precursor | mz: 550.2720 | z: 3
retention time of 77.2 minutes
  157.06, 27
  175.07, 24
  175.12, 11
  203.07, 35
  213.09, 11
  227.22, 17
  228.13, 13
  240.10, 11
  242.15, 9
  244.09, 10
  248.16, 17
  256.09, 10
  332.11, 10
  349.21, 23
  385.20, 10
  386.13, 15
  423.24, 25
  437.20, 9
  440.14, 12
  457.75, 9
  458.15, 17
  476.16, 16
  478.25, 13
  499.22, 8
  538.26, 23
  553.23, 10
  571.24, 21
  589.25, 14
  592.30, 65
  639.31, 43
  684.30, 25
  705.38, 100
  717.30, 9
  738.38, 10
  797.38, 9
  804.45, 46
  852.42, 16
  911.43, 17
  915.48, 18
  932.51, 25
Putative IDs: {"SDEGSLQQVINETTK": 0.99}
Modified residues: none | Error: -0.6 ppm | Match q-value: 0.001 | Protein match: Mitochondrial carrier homolog 2 (mtch2, Q9PUL9) | Protein's organism: Danio rerio | Neutral mass: 1647.794 Da | Order not shown by the fragments: S1-D2, G4-S5, T14-K15
Fragment annotation:
  157.06, 27 "unknown"
  175.07, 24 "a2"
  175.12, 11 "unknown"
  203.07, 35 "b2"
  213.09, 11 "unknown"
  227.22, 17 "unknown"
  228.13, 13 "internal-QV"
  240.10, 11 "unknown"
  242.15, 9 "internal-LQ"
  244.09, 10 "internal-NE"
  248.16, 17 "y2"
  256.09, 10 "unknown"
  332.11, 10 "b3"
  349.21, 23 "y3"
  385.20, 10 "unknown"
  386.13, 15 "unknown"
  423.24, 25 "unknown"
  437.20, 9 "unknown"
  440.14, 12 "unknown"
  457.75, 9 "y8-H2O 2+"
  458.15, 17 "b5-H2O"
  476.16, 16 "b5"
  478.25, 13 "y4"
  499.22, 8 "unknown"
  538.26, 23 "unknown"
  553.23, 10 "unknown"
  571.24, 21 "b6-H2O"
  589.25, 14 "b6"
  592.30, 65 "y5"
  639.31, 43 "unknown"
  684.30, 25 "unknown"
  705.38, 100 "y6"
  717.30, 9 "b7"
  738.38, 10 "unknown"
  797.38, 9 "unknown"
  804.45, 46 "y7"
  852.42, 16 "unknown"
  911.43, 17 "unknown"
  915.48, 18 "y8-NH3"
  932.51, 25 "y8"

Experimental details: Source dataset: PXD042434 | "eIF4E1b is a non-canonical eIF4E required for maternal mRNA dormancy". Biological source: Danio rerio. The study asks how the germline-specific cap-binding protein eIF4E1b stores and represses maternal mRNAs in zebrafish. Interaction partners were identified by anti-GFP immunoprecipitation with mass spectrometry from oocytes and embryos expressing GFP-tagged eIF4E1b or eIF4E1c, with wild-type lysates as bead controls. TMT proteomics of embryo stages and proteomics of mutant gonads were also performed. Digestion enzyme: trypsin. Fragmentation used: HCD.